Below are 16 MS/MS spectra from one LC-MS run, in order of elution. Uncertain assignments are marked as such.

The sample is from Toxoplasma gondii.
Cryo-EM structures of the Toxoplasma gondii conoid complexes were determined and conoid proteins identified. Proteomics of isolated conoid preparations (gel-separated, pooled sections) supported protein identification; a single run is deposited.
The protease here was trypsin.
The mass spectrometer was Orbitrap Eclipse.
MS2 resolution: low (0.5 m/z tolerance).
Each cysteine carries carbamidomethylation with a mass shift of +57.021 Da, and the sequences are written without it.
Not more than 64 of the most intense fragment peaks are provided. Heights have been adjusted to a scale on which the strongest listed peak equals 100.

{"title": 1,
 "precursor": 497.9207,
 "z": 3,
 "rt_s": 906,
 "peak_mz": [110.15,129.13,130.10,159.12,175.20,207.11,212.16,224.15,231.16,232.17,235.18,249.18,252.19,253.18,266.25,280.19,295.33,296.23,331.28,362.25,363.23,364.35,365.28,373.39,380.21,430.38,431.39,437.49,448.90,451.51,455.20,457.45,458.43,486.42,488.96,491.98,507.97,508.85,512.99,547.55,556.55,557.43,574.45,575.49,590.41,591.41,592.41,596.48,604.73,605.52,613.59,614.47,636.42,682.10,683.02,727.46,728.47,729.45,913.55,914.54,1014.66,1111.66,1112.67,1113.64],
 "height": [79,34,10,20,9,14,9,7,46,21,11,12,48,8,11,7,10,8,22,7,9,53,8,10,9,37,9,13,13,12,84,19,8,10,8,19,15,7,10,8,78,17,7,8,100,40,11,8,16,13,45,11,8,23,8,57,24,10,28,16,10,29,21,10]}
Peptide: KHNPTWHCVVGR at M+1
Estimated probability: 99%
Next best: none in contention
Monoisotopic mass: 1489.7361 Da | Intensity explained: 67% | Protein's organism: Toxoplasma gondii | Observed mass: 1490.740 Da (M+1 peak)
Peak labels: 590.41: y5 | 455.20: y11^3+ | 110.15: immonium H | 556.55: y9^2+ | 727.46: y6 | 364.35: y6^2+ | 613.59: y10^2+ | 591.41: y5 iso1 | 430.38: y4 | 1111.66: y9 | 913.55: y7 | 728.47: y6 iso1 | 682.10: y11^2+ | 331.28: y3 | 1112.67: y9 iso1 | 159.12: immonium W | 457.45: y7^2+ | 491.98: precursor-18^3+ | 914.54: y7 iso1 | 507.97: y8^2+ | 451.51: b7^2+ | 249.18: b2-17 | 266.25: b2 | 1014.66: y8 | 175.20: y1 | 363.23: b3-17 | 380.21: b3 | 431.39: y4 iso1 | 547.55: y9-18^2+ | 362.25: b3-18

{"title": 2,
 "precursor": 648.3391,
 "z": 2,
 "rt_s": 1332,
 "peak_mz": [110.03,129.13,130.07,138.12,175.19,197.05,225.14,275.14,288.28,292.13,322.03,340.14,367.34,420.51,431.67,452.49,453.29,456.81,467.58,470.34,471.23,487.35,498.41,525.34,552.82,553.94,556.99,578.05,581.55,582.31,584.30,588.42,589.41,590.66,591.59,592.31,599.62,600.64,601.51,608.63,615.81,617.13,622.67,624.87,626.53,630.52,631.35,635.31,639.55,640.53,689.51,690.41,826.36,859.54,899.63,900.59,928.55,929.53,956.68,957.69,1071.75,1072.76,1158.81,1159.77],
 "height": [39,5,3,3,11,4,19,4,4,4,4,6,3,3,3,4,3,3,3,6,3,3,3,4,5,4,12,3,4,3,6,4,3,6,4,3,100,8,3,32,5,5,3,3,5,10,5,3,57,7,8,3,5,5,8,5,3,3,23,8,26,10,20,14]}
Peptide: HSN[Deamidated]GPLTTAQIR
Estimated probability: 99%
Next best: none in contention
Monoisotopic mass: 1294.6630 Da | Intensity explained: 38% | Protein's organism: Toxoplasma gondii | Observed mass: 1294.664 Da
Peak labels: 639.55: precursor-18^2+ | 1071.75: y10 | 956.68: y9 | 1158.81: y11 | 225.14: b2 | 1159.77: y11 iso1 | 175.19: y1 | 1072.76: y10 iso1 | 957.69: y9 iso1 | 899.63: y8 | 689.51: y6 | 340.14: b3 | 900.59: y8 iso1 | 588.42: y5 | 288.28: y2 | 487.35: y4

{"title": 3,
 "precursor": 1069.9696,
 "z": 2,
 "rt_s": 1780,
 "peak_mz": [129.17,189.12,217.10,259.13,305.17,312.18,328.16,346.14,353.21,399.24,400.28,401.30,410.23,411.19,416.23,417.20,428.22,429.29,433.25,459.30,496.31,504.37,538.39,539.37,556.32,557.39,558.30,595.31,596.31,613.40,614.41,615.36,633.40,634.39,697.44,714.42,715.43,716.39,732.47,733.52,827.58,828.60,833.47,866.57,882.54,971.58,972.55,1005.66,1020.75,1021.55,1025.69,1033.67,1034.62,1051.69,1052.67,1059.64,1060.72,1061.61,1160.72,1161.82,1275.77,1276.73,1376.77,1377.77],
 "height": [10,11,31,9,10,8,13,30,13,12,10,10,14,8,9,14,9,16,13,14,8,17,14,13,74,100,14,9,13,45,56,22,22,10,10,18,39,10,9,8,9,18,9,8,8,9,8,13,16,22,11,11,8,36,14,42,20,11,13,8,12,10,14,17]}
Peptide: SEEASEETDTPETVEAQSAK at M+1
Estimated probability: 99%
Next best: none in contention
Monoisotopic mass: 2136.9182 Da | Intensity explained: 33% | Protein's organism: Toxoplasma gondii | Observed mass: 2137.925 Da (M+1 peak)
Peak labels: 1059.64: y10 | 715.43: y7-17 | 217.10: b2 | 346.14: b3 | 633.40: y6 or b6 | 714.42: y7-18 | 504.37: y5 or b5 | 417.20: b4 | 1376.77: y13 | 328.16: b3-18 | 433.25: y4 | 1160.72: y11 | 1275.77: y12 | 399.24: b4-18 | 189.12: a2 | 1276.73: y12 iso1 | 129.17: y1-18 | 305.17: y3 | 716.39: y7-17 iso1 | 833.47: y8 | 732.47: y7 | 1161.82: y11 iso1

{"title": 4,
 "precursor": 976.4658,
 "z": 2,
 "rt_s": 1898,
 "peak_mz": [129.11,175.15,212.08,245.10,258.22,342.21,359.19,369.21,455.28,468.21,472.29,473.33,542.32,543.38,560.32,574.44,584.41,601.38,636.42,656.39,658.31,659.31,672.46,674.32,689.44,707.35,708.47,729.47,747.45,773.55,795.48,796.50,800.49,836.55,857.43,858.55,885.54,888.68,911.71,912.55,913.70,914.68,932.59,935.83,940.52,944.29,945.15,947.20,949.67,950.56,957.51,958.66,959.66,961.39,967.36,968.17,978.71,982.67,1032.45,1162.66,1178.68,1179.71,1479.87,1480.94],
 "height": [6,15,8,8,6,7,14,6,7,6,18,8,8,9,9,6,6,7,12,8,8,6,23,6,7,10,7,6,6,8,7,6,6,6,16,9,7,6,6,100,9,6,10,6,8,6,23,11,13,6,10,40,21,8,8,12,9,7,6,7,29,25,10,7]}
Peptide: NPM[Oxidation]LSDVPASQHDAPVEK at M+1
Estimated probability: 99%
Next best: none in contention
Monoisotopic mass: 1949.9153 Da | Intensity explained: 26% | Protein's organism: Toxoplasma gondii | Observed mass: 1950.917 Da (M+1 peak)
Peak labels: 1178.68: y11 | 1179.71: y11 iso1 | 472.29: b4 or y4 | 359.19: b3 | 1479.87: y14 | 543.38: y5 | 773.55: b7 | 656.39: b6-18 | 658.31: y6 | 542.32: b5-17 | 212.08: b2 | 342.21: b3-17 | 795.48: y7 | 455.28: b4-17 | 1480.94: y14 iso1 | 258.22: y2-18 | 129.11: y1-18 | 674.32: b6

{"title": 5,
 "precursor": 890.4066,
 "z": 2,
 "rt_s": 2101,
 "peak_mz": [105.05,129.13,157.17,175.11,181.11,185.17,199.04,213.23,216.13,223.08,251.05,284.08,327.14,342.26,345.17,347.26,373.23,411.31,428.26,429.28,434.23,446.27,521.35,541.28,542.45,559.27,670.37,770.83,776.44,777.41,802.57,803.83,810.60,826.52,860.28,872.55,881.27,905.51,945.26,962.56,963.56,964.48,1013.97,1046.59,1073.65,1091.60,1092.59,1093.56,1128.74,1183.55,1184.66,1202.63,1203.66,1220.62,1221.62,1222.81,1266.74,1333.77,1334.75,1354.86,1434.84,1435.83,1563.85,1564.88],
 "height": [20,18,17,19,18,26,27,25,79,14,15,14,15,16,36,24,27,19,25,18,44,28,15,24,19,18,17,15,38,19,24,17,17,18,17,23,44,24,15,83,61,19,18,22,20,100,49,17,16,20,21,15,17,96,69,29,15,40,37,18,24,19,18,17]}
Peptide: SQETLEEGENEVSATR at M+1
Estimated probability: 99%
Next best: none in contention
Monoisotopic mass: 1777.7966 Da | Intensity explained: 62% | Protein's organism: Toxoplasma gondii | Observed mass: 1778.799 Da (M+1 peak)
Peak labels: 1091.60: y10 | 1220.62: y11 | 962.56: y9 | 216.13: b2 | 1221.62: y11 iso1 | 963.56: y9 iso1 | 1092.59: y10 iso1 | 434.23: y4 | 881.27: precursor-18^2+ | 1333.77: y12 | 776.44: y7 | 1334.75: y12 iso1 | 345.17: b3 | 446.27: b4 | 428.26: b4-18 | 347.26: y3 | 905.51: y8 | 1434.84: y13 | 541.28: b5-18 | 777.41: y7 iso1 | 175.11: y1 | 1435.83: y13 iso1 | 559.27: b5 | 1563.85: y14 | 1564.88: y14 iso1 | 157.17: y1-18 | 670.37: b6-18 | 327.14: b3-18 | 1202.63: y11-18

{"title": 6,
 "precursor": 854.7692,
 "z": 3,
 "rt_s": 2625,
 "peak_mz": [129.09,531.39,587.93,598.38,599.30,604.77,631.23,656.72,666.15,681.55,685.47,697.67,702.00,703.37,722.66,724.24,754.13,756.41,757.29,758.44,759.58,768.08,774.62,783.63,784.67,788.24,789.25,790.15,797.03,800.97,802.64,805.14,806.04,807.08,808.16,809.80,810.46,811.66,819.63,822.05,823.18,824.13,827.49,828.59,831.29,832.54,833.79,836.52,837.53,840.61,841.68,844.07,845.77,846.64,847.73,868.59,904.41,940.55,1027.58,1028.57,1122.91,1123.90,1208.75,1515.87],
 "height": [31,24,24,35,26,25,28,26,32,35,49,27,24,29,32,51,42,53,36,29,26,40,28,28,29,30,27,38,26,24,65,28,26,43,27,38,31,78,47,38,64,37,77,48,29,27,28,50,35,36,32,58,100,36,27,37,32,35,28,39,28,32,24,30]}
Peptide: SQTPERPQHLSCLSLAASPASAPR at M+1
Estimated probability: 90%
Next best: none in contention
Monoisotopic mass: 2560.2816 Da | Intensity explained: 24% | Protein's organism: Toxoplasma gondii | Observed mass: 2561.286 Da (M+1 peak)
Peak labels: 811.66: b14^2+ | 827.49: y9 | 756.41: y8 | 685.47: y7 | 828.59: y9 iso1 | 819.63: y16^2+ | 768.08: b13^2+ | 598.38: y6 | 940.55: y10 | 631.23: b11^2+ | 1027.58: y11 | 587.93: b10^2+ | 531.39: b9^2+

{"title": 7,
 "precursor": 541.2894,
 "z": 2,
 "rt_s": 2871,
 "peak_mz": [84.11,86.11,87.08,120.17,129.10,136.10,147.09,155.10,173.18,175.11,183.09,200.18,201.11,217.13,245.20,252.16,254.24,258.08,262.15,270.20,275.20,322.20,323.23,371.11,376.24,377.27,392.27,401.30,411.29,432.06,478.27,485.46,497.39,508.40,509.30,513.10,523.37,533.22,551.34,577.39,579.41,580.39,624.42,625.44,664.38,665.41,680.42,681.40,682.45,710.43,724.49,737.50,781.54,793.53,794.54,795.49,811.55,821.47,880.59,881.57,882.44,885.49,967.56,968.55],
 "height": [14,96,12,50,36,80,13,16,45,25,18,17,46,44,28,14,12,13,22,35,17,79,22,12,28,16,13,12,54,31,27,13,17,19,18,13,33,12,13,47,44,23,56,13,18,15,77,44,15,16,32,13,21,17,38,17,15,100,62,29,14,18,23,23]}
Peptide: LSSLTAADFR at M+1
Estimated probability: 99%
Next best: none in contention
Monoisotopic mass: 1079.5611 Da | Intensity explained: 33% | Protein's organism: Toxoplasma gondii | Observed mass: 1080.564 Da (M+1 peak)
Peak labels: 322.20: y2 | 680.42: y6 | 880.59: y8 | 120.17: immonium F | 201.11: b2 | 173.18: a2 | 681.40: y6 iso1 | 579.41: y5 | 270.20: b3-18 | 881.57: y8 iso1 | 175.11: y1 | 967.56: y9 | 508.40: y4 | 183.09: b2-18 | 793.53: y7 | 401.30: b4

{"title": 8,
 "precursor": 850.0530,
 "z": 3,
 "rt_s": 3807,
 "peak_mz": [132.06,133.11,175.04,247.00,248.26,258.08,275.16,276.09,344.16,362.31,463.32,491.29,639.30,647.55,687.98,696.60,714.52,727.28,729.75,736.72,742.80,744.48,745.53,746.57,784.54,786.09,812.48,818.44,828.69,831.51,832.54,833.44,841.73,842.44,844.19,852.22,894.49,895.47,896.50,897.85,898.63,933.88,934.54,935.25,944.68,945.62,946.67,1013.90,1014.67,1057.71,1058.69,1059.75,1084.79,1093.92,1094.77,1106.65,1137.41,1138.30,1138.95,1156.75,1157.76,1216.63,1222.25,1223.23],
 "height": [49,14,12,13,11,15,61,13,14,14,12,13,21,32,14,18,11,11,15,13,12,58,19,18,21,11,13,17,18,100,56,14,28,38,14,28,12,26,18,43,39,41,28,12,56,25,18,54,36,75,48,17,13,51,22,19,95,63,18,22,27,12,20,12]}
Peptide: NCSCCAVEDASHVLISPNASISR at M+1
Estimated probability: 99%
Next best: none in contention
Monoisotopic mass: 2546.1312 Da | Intensity explained: 54% | Protein's organism: Toxoplasma gondii | Observed mass: 2547.137 Da (M+1 peak)
Peak labels: 831.51: y8 | 1137.41: y21^2+ | 1057.71: y10 | 275.16: b2 | 744.48: y7 | 832.54: y8 iso1 | 944.68: y9 | 1013.90: y19^2+ | 1093.92: y20^2+ | 1058.69: y10 iso1 | 897.85: y17^2+ | 933.88: y18^2+ | 647.55: y12^2+ or y6 | 852.22: b7 | 945.62: y9 iso1 | 1156.75: y11 | 745.53: y7 iso1 | 696.60: b12^2+ | 729.75: y20^3+ | 344.16: b3-18 | 362.31: b3 | 1084.79: y20-18^2+ | 175.04: y1

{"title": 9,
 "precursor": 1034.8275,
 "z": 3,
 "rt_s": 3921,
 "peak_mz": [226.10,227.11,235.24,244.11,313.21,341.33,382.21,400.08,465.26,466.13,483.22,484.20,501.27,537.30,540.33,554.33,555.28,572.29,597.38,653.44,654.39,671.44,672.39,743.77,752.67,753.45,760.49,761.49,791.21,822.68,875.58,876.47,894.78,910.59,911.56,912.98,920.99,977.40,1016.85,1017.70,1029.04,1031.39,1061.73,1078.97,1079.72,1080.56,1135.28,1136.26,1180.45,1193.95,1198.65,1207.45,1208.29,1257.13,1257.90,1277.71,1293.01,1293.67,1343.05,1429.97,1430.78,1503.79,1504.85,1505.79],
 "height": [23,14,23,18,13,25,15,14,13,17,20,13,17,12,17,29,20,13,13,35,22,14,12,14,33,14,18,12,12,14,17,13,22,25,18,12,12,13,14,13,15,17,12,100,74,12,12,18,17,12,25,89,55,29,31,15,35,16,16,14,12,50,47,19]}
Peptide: ENSSTAVGSIPHFSALPESEWDYKQHGK at M+1
Estimated probability: 99%
Next best: none in contention
Monoisotopic mass: 3100.4526 Da | Intensity explained: 45% | Protein's organism: Toxoplasma gondii | Observed mass: 3101.461 Da (M+1 peak)
Peak labels: 1078.97: y18^2+ | 1207.45: y21^2+ | 1503.79: y12 | 1504.85: y12 iso1 | 752.67: y12^2+ | 341.33: y3 | 226.10: b2-18 | 235.24: y4^2+ | 244.11: b2 | 760.49: y6 | 875.58: y7 | 1180.45: b12 | 501.27: b5-18 | 1343.05: y24^2+ | 1277.71: y10 | 743.77: b15^2+ | 671.44: b7-18 | 1429.97: y26^2+ | 572.29: b6-18 | 313.21: b3-18 | 597.38: y5 | 912.98: b18^2+ | 1135.28: y19^2+ | 1061.73: y8 | 791.21: b16-18^2+

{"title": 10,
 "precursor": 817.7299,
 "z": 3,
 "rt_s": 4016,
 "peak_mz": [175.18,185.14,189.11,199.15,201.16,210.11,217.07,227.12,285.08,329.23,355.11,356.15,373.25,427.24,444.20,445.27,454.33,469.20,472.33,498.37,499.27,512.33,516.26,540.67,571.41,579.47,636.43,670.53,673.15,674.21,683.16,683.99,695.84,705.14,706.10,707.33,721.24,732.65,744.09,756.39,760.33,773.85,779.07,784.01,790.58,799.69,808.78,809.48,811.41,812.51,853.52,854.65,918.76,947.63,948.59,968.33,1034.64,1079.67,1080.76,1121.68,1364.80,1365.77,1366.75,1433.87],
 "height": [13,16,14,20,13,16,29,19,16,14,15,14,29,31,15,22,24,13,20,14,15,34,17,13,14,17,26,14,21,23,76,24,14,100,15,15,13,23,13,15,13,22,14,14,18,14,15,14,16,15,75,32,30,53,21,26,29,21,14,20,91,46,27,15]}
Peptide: SELDAVGTVDVPEGLDPHEGSAQK at M+1
Estimated probability: 90%
Next best: none in contention
Monoisotopic mass: 2449.1609 Da | Intensity explained: 43% | Protein's organism: Toxoplasma gondii | Observed mass: 2450.168 Da (M+1 peak)
Peak labels: 1364.80: y13 | 683.16: y13^2+ | 853.52: y8 | 1365.77: y13 iso1 | 854.65: y8 iso1 | 427.24: b4-18 or y8^2+ | 918.76: y18^2+ | 217.07: b2 | 968.33: y19^2+ or y9 | 732.65: y14^2+ | 445.27: b4 | 1079.67: b22-18^2+ | 472.33: y5-18 | 199.15: b2-18 | 1121.68: y11-17 | 516.26: b5 | 756.39: y7 | 498.37: b5-18 | 799.69: b16^2+ | 189.11: a2 | 329.23: y3-17

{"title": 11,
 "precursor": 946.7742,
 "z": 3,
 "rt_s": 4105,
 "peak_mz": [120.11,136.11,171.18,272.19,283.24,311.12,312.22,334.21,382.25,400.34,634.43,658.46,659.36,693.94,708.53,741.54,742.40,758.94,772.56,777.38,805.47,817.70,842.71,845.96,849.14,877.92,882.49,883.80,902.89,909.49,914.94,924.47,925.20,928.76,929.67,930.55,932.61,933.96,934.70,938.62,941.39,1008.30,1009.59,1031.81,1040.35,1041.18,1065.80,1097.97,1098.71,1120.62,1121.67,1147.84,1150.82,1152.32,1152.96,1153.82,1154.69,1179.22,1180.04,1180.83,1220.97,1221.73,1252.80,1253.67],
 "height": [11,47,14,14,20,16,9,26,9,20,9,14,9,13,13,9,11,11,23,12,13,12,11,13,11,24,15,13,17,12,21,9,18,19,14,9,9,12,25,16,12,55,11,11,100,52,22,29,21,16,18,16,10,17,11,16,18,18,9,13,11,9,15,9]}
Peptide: VAYFYDPDIGSYYYGPGHPM[Oxidation]KPQR at M+1
Estimated probability: 99%
Next best: none in contention
Monoisotopic mass: 2836.2955 Da | Intensity explained: 36% | Protein's organism: Toxoplasma gondii | Observed mass: 2837.301 Da (M+1 peak)
Peak labels: 1040.35: y18^2+ | 136.11: immonium Y | 1097.97: y19^2+ | 334.21: b3 | 772.56: y6 | 400.34: y3 | 1179.22: y20^2+ | 1120.62: y10 | 1252.80: y21^2+ | 658.46: y5-17 | 171.18: b2 | 693.94: y18^3+ | 805.47: y13^2+ | 909.49: y7 | 933.96: y16^2+ | 849.14: y14^2+ | 120.11: immonium F | 382.25: y3-18

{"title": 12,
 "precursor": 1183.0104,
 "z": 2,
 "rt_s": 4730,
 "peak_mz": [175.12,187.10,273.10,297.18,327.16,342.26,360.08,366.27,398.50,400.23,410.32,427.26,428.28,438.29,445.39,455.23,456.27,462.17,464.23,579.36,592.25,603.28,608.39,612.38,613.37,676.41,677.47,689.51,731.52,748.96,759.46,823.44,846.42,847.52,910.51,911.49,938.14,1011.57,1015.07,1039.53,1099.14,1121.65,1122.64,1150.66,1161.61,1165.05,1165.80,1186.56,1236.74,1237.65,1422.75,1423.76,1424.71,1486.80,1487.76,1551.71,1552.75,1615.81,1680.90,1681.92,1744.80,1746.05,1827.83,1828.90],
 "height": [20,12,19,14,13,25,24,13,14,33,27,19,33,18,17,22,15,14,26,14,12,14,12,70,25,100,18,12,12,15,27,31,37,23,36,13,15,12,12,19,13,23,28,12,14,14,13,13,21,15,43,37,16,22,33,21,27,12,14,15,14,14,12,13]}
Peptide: TGNSLFEEGEDFQSFPDM[Oxidation]AAR at M+1
Estimated probability: 99%
Next best: none in contention
Monoisotopic mass: 2363.0012 Da | Intensity explained: 34% | Protein's organism: Toxoplasma gondii | Observed mass: 2364.006 Da (M+1 peak)
Peak labels: 676.41: y6 | 910.51: y8 | 823.44: y7 | 464.23: y4 | 342.26: b4-18 | 360.08: b4 | 455.23: b5-18 | 1486.80: y13 | 175.12: y1 | 273.10: b3 | 677.47: y6 iso1 | 445.39: a5 | 1744.80: y15 | 579.36: y5 | 1161.61: b11-18 | 603.28: b6-17 | 911.49: y8 iso1 | 592.25: a6 | 731.52: b7-18 | 1615.81: y14

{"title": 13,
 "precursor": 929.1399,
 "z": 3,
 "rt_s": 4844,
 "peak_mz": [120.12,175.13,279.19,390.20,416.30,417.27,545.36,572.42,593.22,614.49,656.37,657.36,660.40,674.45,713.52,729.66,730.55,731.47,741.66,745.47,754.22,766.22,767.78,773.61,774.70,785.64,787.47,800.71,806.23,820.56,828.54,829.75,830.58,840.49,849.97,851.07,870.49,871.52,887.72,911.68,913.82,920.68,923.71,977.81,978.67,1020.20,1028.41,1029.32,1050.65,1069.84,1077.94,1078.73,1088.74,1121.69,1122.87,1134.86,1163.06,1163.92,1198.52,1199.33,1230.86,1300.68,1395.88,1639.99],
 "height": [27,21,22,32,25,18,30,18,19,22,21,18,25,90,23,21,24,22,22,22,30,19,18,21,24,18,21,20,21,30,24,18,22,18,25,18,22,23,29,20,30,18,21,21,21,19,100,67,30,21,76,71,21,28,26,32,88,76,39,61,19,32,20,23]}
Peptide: FGGQAGLVTQSVSSACLAYNLDKIER at M+1
Estimated probability: 95%
Next best: FGGQAGLVTQ[Deamidated]SVSSACLAYNLDKIER (prob. 5%)
Monoisotopic mass: 2783.3912 Da | Intensity explained: 36% | Protein's organism: Toxoplasma gondii | Observed mass: 2784.398 Da (M+1 peak)
Peak labels (top candidate): 1028.41: y18^2+ | 1163.06: y21^2+ | 1077.94: y19^2+ | 1198.52: y22^2+ | 390.20: b4 | 820.56: y14^2+ | 1050.65: y8 | 545.36: y4 | 913.82: y16^2+ | 1121.69: y9 | 120.12: immonium F | 660.40: y5 | 416.30: b9^2+ | 730.55: b8 | 1639.99: y14 | 175.13: y1 | 773.61: y6 | 977.81: y17^2+ | 417.27: y3

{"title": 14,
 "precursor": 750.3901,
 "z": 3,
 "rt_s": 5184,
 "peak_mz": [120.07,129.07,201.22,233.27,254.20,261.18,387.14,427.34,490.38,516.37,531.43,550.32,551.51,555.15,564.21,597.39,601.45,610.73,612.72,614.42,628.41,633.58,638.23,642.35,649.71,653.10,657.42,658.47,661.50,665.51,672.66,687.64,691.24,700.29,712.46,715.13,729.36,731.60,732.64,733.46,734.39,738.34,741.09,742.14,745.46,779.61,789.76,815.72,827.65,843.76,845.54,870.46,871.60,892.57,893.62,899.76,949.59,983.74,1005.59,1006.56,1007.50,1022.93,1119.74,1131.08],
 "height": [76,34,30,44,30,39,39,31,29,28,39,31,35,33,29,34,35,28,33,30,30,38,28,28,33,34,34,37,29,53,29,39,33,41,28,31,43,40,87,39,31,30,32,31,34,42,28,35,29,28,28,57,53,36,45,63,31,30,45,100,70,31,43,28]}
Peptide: VATVDAGANALFIGGGGLN[Deamidated]GQFAK
Estimated probability: 85%
Next best: none in contention
Monoisotopic mass: 2248.1488 Da | Intensity explained: 24% | Observed mass: 2248.148 Da
Peak labels: 1006.56: y11 | 120.07: immonium F | 1007.50: y11 iso1 | 870.46: b10 | 665.51: y6 | 1119.74: y12 | 892.57: y9 | 949.59: y10 | 550.32: y5 | 614.42: b7 | 983.74: b11 | 201.22: y2-17

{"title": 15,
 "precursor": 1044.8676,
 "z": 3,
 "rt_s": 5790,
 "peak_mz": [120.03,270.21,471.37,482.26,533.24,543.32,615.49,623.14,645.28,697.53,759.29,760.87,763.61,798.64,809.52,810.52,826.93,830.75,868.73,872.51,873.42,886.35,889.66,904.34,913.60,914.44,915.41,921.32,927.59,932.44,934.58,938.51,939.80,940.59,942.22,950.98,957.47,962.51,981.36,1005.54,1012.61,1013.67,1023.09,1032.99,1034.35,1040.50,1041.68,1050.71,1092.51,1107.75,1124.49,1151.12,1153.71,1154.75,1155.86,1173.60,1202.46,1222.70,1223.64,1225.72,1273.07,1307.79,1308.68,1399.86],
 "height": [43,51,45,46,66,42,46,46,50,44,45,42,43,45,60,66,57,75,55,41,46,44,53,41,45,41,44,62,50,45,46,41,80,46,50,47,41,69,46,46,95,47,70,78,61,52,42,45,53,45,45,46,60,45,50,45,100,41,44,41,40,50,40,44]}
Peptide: FTPGDIVGVFEGPYAQQTAGSAGALASGVVHK at M+1
Estimated probability: 60%
Next best: none in contention
Observed mass: 3131.581 Da (M+1 peak)
Peak labels: 810.52: y8 | 1153.71: y13 | 826.93: y18^2+ | 1307.79: y27^2+ | 482.26: y4 | 1154.75: y13 iso1 | 697.53: y7 | 886.35: b9 | 120.03: immonium F | 957.47: y20^2+ | 904.34: b17^2+ | 938.51: y10

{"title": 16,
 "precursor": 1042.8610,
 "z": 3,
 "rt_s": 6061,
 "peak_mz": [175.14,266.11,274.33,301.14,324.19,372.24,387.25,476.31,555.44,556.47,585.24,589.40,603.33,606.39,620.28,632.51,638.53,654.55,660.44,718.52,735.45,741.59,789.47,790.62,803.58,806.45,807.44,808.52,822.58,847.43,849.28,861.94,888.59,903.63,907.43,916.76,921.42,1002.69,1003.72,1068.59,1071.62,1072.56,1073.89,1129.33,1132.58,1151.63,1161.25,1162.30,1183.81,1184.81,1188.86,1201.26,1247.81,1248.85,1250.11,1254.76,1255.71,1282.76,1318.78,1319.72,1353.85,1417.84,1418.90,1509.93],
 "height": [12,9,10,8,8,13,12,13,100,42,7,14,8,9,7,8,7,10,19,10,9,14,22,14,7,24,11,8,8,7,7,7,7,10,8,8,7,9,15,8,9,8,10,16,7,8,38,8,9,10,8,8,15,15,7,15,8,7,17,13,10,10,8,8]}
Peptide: WNAYAEAPPAPLLASGVVADEDM[Oxidation]SVPALVR at M+1
Estimated probability: 99%
Next best: none in contention
Monoisotopic mass: 3124.5539 Da | Intensity explained: 56% | Protein's organism: Toxoplasma gondii | Observed mass: 3125.561 Da (M+1 peak)
Peak labels: 555.44: y5 | 556.47: y5 iso1 | 806.45: b7 | 789.47: b7-17 | 1318.78: y12 | 1247.81: y11 | 1003.72: y9 | 741.59: y7 | 790.62: b7-17 iso1 | 589.40: b5-17 | 372.24: b3 | 1319.72: y12 iso1 | 387.25: y3 | 175.14: y1 | 807.44: b7 iso1 | 903.63: b8 | 654.55: y6 | 1417.84: y13 | 274.33: y2 | 1071.62: b10 | 606.39: b5 | 735.45: b6 | 1418.90: y13 iso1 | 1151.63: b11-17 | 1072.56: b10 iso1 | 301.14: b2 | 1132.58: y10 | 888.59: y8